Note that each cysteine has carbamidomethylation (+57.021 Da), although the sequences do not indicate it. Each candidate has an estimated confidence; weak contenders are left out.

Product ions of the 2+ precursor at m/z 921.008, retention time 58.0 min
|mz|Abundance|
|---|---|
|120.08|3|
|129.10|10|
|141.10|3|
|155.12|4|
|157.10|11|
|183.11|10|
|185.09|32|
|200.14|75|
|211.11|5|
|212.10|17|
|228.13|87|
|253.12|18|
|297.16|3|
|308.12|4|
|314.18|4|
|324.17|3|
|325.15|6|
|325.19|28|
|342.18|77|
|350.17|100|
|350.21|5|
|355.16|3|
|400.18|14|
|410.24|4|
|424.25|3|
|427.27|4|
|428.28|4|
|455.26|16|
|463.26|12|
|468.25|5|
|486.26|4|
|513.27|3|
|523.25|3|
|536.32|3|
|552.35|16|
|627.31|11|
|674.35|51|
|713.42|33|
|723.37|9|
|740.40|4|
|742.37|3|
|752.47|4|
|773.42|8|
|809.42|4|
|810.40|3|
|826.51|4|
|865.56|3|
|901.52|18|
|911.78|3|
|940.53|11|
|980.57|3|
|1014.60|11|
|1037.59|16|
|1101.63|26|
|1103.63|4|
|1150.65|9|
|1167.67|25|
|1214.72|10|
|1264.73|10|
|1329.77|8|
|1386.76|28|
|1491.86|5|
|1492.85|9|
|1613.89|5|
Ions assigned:
| m/z | ion |
|---|---|
| 120.08 | imm F |
| 157.10 | int. PS-CO |
| 185.09 | int. PS |
| 200.14 | a(2) |
| 211.11 | b(2)-NH3 |
| 212.10 | int. PN |
| 228.13 | b(2) |
| 253.12 | y(2) |
| 314.18 | a(3) |
| 324.17 | b(3)-H2O |
| 325.15 | b(3)-NH3 |
| 325.19 | int. PNL |
| 342.18 | b(3) |
| 350.17 | y(3) |
| 400.18 | int. NIGD |
| 424.25 | int. VPNL |
| 427.27 | a(4) |
| 455.26 | b(4) |
| 463.26 | y(4) |
| 627.31 | b(6) |
| 674.35 | y(6) |
| 723.37 | b(7)-NH3 |
| 740.40 | b(7) |
| 773.42 | y(7) |
| 809.42 | b(8)-H2O |
| 810.40 | b(8)-NH3 |
| 901.52 | y(8) |
| 1014.60 | y(9) |
| 1101.63 | y(10) |
| 1150.65 | b(11)-NH3 |
| 1167.67 | b(11) |
| 1214.72 | y(11) |
| 1264.73 | b(12) |
| 1386.76 | y(13) |
| 1491.86 | b(14) |
| 1613.89 | y(15) |
Matches:
  NINIGDISIKVPNLPSF (90%)
Monoisotopic mass: 1840.0094 Da
Intensity explained: 80%
Backbone bonds with an ion: 13 of 16
Protein match: AP-3 complex subunit sigma-1 (AP3S1, Q92572)
Protein positions: 176-192
Species: Homo sapiens
Order not shown by the fragments: N1-I2, G5-D6, S16-F17

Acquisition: The sample derives from Homo sapiens. Dissociation method: HCD.